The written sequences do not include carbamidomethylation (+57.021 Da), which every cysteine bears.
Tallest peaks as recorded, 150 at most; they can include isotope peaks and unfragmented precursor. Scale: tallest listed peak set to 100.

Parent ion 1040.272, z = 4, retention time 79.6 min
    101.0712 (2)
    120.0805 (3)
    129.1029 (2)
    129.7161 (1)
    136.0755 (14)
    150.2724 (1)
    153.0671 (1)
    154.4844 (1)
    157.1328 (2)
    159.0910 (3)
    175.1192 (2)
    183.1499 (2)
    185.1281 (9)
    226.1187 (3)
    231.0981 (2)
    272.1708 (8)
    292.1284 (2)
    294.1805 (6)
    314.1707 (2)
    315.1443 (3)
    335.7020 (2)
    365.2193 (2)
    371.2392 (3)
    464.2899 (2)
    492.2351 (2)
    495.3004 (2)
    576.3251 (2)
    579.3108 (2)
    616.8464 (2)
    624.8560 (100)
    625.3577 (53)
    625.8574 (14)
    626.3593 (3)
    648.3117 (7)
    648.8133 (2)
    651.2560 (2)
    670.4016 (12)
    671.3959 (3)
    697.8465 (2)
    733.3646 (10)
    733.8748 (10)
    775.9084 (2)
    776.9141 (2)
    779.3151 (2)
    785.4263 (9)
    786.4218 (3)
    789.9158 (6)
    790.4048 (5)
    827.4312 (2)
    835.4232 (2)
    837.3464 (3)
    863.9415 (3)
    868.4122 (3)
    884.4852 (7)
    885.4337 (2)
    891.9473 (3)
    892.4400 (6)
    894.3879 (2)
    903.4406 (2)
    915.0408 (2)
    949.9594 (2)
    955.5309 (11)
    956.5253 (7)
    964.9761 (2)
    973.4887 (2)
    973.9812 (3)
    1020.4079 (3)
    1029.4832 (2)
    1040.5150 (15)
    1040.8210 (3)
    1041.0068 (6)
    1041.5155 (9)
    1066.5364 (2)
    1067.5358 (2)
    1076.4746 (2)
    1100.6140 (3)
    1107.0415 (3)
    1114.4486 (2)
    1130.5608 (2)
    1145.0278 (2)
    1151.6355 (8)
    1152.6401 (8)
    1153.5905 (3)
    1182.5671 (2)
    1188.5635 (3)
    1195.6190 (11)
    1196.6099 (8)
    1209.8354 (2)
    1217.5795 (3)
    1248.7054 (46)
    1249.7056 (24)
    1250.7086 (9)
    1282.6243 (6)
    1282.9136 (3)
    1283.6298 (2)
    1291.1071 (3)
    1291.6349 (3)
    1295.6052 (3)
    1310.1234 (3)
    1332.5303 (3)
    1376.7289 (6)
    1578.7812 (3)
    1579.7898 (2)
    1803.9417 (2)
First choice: LAEPQLREENDLGLFGYWQTEEYQPPVAVDGKVPRN
Estimated confidence: highly likely, 90%
Elemental formula: C187H281N49O59 | Calculated monoisotopic mass: 4157.0494 Da | Matched intensity: 68% | Protein: DNA repair protein complementing XP-C cells (XPC, Q01831) | Residues: 719-754 | Neutral mass: 4157.059 Da | Residues whose order the peaks leave open: L1-A2, P4-E9, N10-D11, L12-G13, F15-G16, W18-Q19, T20-E22, Y23-Q24, P26-V27, G31-N36
Fragment assignments: Q immonium at 101.0712 | F immonium at 120.0805 | Y immonium at 136.0755 | a2 at 157.1328 | W immonium at 159.0910 | b2 at 185.1281 | internal PQ at 226.1187 | internal TE at 231.0981 | internal YQ at 292.1284 | internal PPV at 294.1805 | b3 at 314.1707 | internal WQ at 315.1443 | y6^2 at 335.7020 | internal PPVA at 365.2193 | internal PQLR at 495.3004 | y11^2 at 576.3251 | internal PPVAVD at 579.3108 | y12^2 at 624.8560 | y12^2 iso1 at 625.3577 | y12^2 iso2 at 625.8574 | y12^2 iso3 at 626.3593 | b11^2 at 648.3117 | b11^2 iso1 at 648.8133 | y6 at 670.4016 | b13^2 at 733.3646 | y7 at 785.4263 | b14^2 at 789.9158 | y8 at 884.4852 | b16^2 at 891.9473 | y9 at 955.5309 | b17-17^2 at 964.9761 | b17^2 at 973.4887 | b9 at 1066.5364 | b9 iso1 at 1067.5358 | y19^2 at 1107.0415 | b19^2 at 1130.5608 | y11 at 1151.6355 | y11 iso1 at 1152.6401 | y20^2 at 1188.5635 | y12 at 1248.7054 | y12 iso1 at 1249.7056 | y12 iso2 at 1250.7086 | b11 at 1295.6052 | b22^2 at 1310.1234 | b14 at 1578.7812 | b14 iso1 at 1579.7898

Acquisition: The sample was sourced from Homo sapiens. The fragments were produced by HCD.